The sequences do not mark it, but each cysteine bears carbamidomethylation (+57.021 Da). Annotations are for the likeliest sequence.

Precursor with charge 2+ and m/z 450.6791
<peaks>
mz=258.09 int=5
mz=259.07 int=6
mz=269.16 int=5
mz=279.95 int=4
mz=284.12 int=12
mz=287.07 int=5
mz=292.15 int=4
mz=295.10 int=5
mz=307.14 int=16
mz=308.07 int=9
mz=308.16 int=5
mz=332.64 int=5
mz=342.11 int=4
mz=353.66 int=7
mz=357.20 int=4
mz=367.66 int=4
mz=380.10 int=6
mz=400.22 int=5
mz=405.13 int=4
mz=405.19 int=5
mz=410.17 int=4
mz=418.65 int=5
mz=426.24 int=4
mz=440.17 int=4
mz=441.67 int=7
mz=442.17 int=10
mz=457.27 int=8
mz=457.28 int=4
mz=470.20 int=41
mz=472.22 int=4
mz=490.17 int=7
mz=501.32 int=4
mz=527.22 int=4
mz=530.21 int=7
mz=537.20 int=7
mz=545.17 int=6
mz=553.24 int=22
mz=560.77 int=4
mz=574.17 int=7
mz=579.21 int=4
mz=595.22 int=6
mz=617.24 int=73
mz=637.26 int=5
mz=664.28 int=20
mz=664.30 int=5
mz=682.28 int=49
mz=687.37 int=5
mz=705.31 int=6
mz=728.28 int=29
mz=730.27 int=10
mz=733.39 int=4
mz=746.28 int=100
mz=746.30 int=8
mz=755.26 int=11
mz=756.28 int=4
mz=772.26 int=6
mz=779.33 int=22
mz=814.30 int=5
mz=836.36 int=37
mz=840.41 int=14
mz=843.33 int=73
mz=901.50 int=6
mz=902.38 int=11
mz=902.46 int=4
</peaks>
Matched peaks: 307.14 y2 | 470.20 y3 | 617.24 y4 | 746.28 y5 | 843.33 y6 | 284.12 b3 | 682.28 y5-CH4SO | 779.33 y6-CH4SO | 441.67 p-H2O 2+ | 537.20 int(PEM[+15.9949]Y)
Call: GPEM[+15.9949]YCK - good
Molecular formula: C37H57N9O13S2; Precursor error: -9.0 ppm; Explained intensity: 50%; Backbone bonds with an ion: 5 of 6; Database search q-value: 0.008; Protein match: Laminin subunit alpha-2 (Lama2, Q60675); Measured neutral mass: 899.344 Da

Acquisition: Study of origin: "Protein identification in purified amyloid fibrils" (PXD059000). Sample organism: Mus musculus. The sample: health: AL amyloidosis; material: heart; extract: purified amyloid fibrils. The sample was digested using trypsin. What were the spectra measured on? timsTOF Pro 2.